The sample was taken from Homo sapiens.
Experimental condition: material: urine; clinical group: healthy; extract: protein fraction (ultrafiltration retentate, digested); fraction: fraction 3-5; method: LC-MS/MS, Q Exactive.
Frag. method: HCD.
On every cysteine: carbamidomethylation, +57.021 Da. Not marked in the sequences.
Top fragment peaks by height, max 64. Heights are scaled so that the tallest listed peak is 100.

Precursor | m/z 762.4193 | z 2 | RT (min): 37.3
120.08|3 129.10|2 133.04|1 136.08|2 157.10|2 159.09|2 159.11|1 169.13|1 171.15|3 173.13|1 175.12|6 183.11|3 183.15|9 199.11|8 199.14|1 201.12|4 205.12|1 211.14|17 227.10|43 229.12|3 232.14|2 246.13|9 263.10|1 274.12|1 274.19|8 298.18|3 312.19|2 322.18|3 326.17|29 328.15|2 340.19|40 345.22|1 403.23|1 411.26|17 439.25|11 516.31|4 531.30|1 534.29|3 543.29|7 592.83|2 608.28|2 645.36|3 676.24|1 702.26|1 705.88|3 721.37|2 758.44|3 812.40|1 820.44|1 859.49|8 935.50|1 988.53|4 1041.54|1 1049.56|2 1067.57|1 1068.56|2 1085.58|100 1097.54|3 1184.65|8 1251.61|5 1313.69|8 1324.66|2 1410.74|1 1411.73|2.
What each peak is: 175.12 -> y1 | 183.15 -> a2 | 199.11 -> internal PE-28 | 201.12 -> internal EV-28 | 211.14 -> b2 | 227.10 -> internal PE | 229.12 -> internal EV | 274.19 -> y2 | 312.19 -> a3 | 322.18 -> b3-18 | 326.17 -> internal PEV | 328.15 -> internal PET | 340.19 -> b3 | 403.23 -> y3 | 411.26 -> a4 | 439.25 -> b4 | 516.31 -> y4 | 534.29 -> y9-18^2+ | 543.29 -> y9^2+ | 592.83 -> y10^2+ | 645.36 -> y5 | 705.88 -> y12^2+ | 758.44 -> y6 | 859.49 -> y7 | 988.53 -> y8 | 1067.57 -> y9-18 | 1068.56 -> y9-17 | 1085.58 -> y9 | 1184.65 -> y10 | 1313.69 -> y11 | 1410.74 -> y12
Ranked matches:
  LPEVPETIELEVR (0.99)
Mods: none
Molecular formula: C68H114N16O23
Monoisotopic mass: 1522.8243 Da
From protein: Basement membrane-specific heparan sulfate proteoglycan core protein (HSPG2, P98160)
Species: Homo sapiens